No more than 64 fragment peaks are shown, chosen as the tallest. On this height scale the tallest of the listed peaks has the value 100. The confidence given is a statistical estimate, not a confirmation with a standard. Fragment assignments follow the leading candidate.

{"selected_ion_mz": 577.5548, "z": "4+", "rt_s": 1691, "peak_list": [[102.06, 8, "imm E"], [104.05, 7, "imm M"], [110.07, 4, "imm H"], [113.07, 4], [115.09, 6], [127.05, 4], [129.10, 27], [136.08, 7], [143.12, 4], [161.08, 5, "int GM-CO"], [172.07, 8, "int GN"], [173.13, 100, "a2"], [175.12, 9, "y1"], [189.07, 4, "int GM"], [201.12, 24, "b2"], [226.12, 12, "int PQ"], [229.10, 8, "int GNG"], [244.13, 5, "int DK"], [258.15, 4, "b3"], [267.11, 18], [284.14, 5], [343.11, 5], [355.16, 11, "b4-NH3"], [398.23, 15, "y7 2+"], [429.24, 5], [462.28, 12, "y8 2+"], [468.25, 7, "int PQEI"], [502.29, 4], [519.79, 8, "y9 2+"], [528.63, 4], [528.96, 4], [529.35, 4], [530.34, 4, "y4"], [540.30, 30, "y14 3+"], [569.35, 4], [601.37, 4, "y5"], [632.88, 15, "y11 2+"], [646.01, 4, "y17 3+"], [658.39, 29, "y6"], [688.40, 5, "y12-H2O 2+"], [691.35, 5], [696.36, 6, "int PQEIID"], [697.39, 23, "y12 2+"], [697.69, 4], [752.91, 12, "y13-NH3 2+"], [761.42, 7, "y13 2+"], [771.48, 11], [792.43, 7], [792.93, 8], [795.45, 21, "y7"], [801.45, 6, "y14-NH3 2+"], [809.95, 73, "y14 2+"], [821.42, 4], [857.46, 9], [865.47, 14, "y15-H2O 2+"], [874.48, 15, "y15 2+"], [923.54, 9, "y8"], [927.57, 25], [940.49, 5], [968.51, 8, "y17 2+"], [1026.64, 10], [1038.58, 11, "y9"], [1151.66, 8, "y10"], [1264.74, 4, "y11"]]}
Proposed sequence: SLGNGMEPQEIIDKHGAEILR
Estimated confidence: secure
Calculated monoisotopic mass: 2306.1689 Da
Error: +9.2 ppm
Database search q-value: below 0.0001
From protein: Isoleucine--tRNA ligase (ileS, A0A4P6HQX8)
Residues: 613-633
Likely interfering peptide: KVGVLEGILAR (2+, m/z 577.87): y5 529.35, y7 771.48, y9 927.57, y10 1026.64

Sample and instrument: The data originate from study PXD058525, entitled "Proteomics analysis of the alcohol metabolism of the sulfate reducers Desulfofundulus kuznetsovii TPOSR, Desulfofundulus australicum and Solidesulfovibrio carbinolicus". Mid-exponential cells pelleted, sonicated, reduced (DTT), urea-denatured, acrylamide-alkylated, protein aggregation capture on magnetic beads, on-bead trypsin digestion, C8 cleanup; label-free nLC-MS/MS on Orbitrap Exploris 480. Recorded for this sample: material: cells; genotype: wild type; treatment: electron donor: methanol; dose: 20 mM; medium: sulfate basal medium with cobalt and vitamin B12; time: mid-exponential phase. Digestion enzyme: trypsin. Tandem mass spectra were obtained on Orbitrap Exploris 480 by means of HCD fragmentation.